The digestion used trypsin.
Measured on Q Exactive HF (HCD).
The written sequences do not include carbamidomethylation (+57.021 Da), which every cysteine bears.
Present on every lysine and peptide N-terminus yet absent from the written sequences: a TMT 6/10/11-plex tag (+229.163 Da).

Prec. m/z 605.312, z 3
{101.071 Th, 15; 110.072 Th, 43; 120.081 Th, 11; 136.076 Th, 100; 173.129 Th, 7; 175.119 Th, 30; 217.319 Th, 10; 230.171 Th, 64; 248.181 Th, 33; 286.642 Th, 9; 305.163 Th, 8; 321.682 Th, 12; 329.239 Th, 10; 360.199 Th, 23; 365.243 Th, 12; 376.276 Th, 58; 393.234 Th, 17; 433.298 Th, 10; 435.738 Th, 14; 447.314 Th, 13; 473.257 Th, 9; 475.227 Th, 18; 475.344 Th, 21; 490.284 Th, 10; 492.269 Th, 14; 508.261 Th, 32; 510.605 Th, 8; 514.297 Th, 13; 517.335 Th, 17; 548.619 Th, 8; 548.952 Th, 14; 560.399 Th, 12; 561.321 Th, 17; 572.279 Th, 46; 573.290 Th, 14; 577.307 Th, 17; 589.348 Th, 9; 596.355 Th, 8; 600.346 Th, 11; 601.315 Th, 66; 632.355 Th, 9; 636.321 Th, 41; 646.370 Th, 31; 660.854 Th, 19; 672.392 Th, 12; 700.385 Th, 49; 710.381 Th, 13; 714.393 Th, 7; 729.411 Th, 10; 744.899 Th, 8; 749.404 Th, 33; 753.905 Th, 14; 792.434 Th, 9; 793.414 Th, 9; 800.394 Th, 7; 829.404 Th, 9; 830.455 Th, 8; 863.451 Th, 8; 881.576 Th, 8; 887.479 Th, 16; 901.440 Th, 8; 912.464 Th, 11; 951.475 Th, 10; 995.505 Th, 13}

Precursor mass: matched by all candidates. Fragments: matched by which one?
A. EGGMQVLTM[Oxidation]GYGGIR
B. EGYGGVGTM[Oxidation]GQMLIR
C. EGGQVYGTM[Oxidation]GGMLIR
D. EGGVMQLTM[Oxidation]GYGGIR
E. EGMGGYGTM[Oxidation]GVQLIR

It is C, EGGQVYGTM[Oxidation]GGMLIR. b and y ions matched to peaks: 2 for A, 2 for B, 9 for C, 2 for D and 2 for E.

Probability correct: 99%
Peak identities: 136.076: Y immonium | 601.315: b4 | 230.171: tag ion | 700.385: b5 | 646.370: y6 | 175.119: y1 | 887.479: y9-CH4SO | 101.071: Q immonium | 672.392: a5 | 951.475: y9 | 729.411: y7-CH4SO | 473.257: b3 | 589.348: y5 | 793.414: y7 | 830.455: y8-CH4SO | 863.451: b6